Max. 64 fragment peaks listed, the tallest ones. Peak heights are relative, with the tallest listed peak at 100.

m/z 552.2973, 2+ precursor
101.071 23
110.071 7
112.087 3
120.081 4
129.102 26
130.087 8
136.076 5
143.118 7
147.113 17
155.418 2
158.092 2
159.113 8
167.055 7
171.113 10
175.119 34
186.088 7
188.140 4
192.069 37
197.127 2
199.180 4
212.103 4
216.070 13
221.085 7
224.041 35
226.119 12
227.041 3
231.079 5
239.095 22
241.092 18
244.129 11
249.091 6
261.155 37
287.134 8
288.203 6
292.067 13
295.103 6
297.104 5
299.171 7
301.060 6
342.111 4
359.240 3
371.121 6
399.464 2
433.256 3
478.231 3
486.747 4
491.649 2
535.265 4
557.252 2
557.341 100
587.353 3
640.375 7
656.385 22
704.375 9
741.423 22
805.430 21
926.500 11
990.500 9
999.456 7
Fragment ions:
175.119 y1 +R
288.203 y2 +L
359.240 y3 +A
557.341 y5 +PT
704.375 y6 +M(ox)
805.430 y7 +T
990.500 y9 +GQ
171.113 b2 +IG
299.171 b3 +Q
158.092 y1-NH3
640.375 y6-CH4SO
741.423 y7-CH4SO
926.500 y9-CH4SO
486.747 y9-H2O++
143.118 a2
287.134 GQT internal
101.071 Q immonium
112.087 R-NH3 immonium
Ranking:
1. IGQTM(ox)PTALR | near certain
Modifications: oxidation on M5
Precursor mass error: -0.4 ppm
Share of listed intensity explained: 42%
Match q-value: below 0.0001
Protein: Probable L-serine dehydratase, alpha chain (sdaAA, O34607)
Position in protein: 257-266
Taxon: Bacillus subtilis
Residues the ladder does not order: P6-T7

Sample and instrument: Organism: Bacillus subtilis subsp. subtilis str. 168. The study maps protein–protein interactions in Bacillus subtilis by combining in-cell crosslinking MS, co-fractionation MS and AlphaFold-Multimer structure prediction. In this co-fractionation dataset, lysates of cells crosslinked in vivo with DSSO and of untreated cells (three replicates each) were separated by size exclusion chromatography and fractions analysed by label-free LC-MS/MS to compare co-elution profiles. Sample details: strain: 168. Digestion of the proteins employed trypsin. Instrument: Q Exactive.